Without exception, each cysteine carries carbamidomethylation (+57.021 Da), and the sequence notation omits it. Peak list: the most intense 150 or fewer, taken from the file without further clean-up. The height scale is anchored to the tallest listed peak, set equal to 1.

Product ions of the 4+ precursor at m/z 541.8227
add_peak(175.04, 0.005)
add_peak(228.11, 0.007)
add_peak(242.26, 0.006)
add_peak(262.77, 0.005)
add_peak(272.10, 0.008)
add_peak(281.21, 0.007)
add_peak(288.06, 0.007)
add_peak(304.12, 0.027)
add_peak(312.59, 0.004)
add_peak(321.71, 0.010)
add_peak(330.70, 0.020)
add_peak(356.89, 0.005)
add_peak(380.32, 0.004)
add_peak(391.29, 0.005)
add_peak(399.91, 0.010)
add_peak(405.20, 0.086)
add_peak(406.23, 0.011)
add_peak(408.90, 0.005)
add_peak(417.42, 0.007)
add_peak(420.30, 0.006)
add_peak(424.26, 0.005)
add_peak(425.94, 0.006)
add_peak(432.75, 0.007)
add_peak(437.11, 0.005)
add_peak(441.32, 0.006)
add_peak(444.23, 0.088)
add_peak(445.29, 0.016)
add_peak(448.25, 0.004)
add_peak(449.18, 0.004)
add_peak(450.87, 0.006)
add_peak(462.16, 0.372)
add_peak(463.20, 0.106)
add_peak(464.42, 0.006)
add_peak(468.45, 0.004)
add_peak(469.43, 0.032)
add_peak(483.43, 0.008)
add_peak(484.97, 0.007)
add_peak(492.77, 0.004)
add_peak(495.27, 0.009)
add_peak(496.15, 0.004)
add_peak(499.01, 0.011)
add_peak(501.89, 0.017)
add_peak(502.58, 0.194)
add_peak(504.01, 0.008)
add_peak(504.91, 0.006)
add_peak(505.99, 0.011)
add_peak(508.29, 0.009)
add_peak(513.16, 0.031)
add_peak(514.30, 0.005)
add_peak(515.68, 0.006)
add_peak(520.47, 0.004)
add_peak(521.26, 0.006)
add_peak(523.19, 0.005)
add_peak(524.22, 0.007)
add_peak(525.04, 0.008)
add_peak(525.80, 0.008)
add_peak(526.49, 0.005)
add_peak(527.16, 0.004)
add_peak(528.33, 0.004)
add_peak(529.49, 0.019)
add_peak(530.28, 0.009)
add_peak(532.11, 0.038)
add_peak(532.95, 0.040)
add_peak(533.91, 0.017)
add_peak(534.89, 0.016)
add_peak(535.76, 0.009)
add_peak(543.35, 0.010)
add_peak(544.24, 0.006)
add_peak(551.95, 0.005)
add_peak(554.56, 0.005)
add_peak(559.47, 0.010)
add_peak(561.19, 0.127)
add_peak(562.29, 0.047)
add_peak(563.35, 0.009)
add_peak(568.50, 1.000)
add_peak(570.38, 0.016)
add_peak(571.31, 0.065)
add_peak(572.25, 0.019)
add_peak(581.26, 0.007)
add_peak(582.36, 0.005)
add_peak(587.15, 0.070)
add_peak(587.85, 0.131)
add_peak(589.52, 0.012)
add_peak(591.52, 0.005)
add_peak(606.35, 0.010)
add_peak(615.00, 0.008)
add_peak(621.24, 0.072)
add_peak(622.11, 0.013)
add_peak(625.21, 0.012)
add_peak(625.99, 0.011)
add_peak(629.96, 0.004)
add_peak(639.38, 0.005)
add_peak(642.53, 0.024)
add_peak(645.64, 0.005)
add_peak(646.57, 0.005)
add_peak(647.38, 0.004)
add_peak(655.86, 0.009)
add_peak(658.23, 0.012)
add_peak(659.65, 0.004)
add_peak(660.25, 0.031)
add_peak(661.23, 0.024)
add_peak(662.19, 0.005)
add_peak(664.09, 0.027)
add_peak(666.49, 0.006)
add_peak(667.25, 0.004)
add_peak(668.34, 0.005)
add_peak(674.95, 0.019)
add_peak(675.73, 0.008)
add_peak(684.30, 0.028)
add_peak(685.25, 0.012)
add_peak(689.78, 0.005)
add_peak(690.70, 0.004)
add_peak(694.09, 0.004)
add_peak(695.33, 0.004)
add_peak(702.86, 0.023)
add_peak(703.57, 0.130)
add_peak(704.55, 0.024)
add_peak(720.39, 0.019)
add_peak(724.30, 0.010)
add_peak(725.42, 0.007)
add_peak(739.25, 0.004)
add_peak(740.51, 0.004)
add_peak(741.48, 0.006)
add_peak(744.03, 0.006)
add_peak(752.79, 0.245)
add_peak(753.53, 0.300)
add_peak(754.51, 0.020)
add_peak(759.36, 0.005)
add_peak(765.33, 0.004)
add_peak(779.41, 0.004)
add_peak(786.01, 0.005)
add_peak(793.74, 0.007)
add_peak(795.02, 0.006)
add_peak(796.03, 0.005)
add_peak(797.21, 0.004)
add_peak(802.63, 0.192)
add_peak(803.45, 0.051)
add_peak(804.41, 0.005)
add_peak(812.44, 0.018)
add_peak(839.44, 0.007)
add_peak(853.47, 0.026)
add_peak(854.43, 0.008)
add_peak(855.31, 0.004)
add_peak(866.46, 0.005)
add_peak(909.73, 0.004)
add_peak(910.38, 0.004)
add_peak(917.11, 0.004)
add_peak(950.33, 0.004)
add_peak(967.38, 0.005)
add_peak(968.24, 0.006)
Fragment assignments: 304.12 -> y2, 405.20 -> y3, 462.16 -> y4, 561.19 -> y5, 660.25 -> y6, 703.57 -> b14(2+), 752.79 -> b15(2+), 502.58 -> b15(3+), 802.63 -> b16(2+), 568.50 -> b17(3+), 444.23 -> y4-H2O or b13-H2O(3+), 406.23 -> y3 iso1, 463.20 -> y4 iso1, 562.29 -> y5 iso1
Candidate: VTKKPLATPLAEVGVVVGTER (high, 90%)
Precursor mass error: -0.5 ppm | Bond coverage: 6 of 20 | Order taken from the database: V1-G14, E20-R21

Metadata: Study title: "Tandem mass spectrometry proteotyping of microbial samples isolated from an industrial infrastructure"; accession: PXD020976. Digested with trypsin. Source instrument: LTQ Orbitrap. MS2 resolution: low (0.5 m/z tolerance).